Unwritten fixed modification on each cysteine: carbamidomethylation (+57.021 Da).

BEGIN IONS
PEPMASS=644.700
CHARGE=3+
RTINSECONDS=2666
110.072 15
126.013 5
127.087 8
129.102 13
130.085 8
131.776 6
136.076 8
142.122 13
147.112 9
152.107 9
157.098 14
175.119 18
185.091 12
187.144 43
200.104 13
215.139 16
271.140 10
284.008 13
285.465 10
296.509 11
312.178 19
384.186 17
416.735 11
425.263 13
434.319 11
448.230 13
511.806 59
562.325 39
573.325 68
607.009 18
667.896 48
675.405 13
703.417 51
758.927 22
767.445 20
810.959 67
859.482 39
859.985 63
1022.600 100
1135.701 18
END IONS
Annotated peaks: 175.119: y1 | 312.178: y2 | 425.263: y3 | 562.325: y4 | 675.405: y5 | 1022.600: y8 | 511.806: y8^2+ | 1135.701: y9 | 667.896: y11^2+ | 703.417: y12^2+ | 767.445: y13^2+ | 859.482: y15^2+ | 573.325: y15^3+ | 607.009: y16^3+ | 215.139: b2 | 810.959: b15^2+ | 758.927: y13-NH3^2+ | 187.144: a2 | 157.098: internal PS-CO | 185.091: internal PS | 200.104: internal QA | 271.140: internal QAA | 384.186: internal PSQA | 110.072: immonium H | 859.985: y15^2+ iso1
Suggested sequence: LTPSQAAQLPLHLHLHR
Confidence: strong, 90%
Modifications: none
Elemental formula: C87H142N28O22
Intensity explained: 85%
Bonds covered: 12 of 16
Protein match: Mitochondrial mRNA pseudouridine synthase RPUSD3 (RPUSD3, Q6P087)
Taxon: Homo sapiens
Observed mass: 1931.078 Da

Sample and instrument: This one is from Homo sapiens. The fragments were produced by HCD.